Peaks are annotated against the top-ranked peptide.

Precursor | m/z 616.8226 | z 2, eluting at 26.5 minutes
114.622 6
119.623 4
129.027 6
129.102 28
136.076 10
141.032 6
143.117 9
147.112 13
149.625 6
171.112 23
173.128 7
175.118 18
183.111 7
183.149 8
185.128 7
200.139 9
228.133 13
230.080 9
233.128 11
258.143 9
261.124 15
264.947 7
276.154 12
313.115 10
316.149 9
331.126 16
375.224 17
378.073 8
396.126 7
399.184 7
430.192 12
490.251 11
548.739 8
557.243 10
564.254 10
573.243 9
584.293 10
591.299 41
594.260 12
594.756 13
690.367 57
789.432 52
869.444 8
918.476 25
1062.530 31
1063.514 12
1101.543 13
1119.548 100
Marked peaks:
m/z 147.112: y1+ +K
m/z 276.154: y2+ +E
m/z 375.224: y3+ +V
m/z 490.251: y4+ +D
m/z 591.299: y5+ +T
m/z 690.367: y6+ +V
m/z 789.432: y7+ +V
m/z 918.476: y8+ +E
m/z 1062.530: y10+ +GS
m/z 1119.548: y11+ +G
m/z 171.112: b2+ +IG
m/z 228.133: b3+ +G
m/z 129.102: y1-H2O+
m/z 258.143: y2-H2O+
m/z 1101.543: y11-H2O+
m/z 143.117: a2+
m/z 200.139: a3+
m/z 316.149: internal SEV
m/z 331.126: internal GGSE
Peptide matches:
1) IGGSEVVTDVEK 0.99
Precursor error: +0.9 ppm; Bonds covered: 11 of 11; Species: Saccharomyces cerevisiae; Residues whose order the peaks leave open: none

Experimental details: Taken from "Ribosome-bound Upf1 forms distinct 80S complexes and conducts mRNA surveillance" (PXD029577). Sample species: Saccharomyces cerevisiae. enzyme=trypsin.